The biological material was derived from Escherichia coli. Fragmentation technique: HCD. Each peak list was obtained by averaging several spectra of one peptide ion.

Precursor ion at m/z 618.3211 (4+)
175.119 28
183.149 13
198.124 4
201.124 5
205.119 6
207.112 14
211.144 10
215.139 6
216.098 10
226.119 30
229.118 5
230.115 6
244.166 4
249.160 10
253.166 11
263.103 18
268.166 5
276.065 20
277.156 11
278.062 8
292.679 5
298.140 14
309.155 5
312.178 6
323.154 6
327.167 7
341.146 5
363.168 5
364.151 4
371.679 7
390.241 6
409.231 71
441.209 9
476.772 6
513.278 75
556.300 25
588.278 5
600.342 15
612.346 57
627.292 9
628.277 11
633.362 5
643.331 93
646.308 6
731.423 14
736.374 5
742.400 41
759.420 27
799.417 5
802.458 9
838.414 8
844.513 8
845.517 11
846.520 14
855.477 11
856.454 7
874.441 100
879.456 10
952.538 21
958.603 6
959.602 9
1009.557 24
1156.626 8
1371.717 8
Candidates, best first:
1) IRAGDVFDPQTNFGPLVSFPHR (0.99)
Elemental formula: C113H168N32O31
Theoretical neutral mass: 2469.2553 Da
Backbone bonds with an ion: 15 of 21
Protein's organism: Escherichia coli
Residues whose order the peaks leave open: I1-D5, P9-Q10, T11-N12
Peaks accounted for:
- 175.119: y1+
- 183.149: internal-PL-CO
- 198.124: internal-PQ-CO
- 205.119: y3++
- 211.144: internal-PL
- 216.098: internal-TN
- 226.119: internal-PQ
- 230.115: internal-QT
- 253.166: b2-NH3+
- 263.103: internal-FD
- 268.166: internal-GPL
- 309.155: internal-PQT-H2O
- 312.178: y2+
- 327.167: internal-PQT
- 341.146: internal-DPQ
- 363.168: internal-TNF
- 409.231: y3+
- 441.209: internal-PQTN
- 476.772: y8++
- 513.278: b5+
- 556.300: y4+
- 588.278: internal-PQTNF
- 612.346: b6+
- 643.331: y5+
- 731.423: a7+
- 742.400: y6+
- 759.420: b7+
- 855.477: y7+
- 874.441: b8+
- 952.538: y8+
- 1009.557: y9+
- 1156.626: y10+
- 1371.717: y12+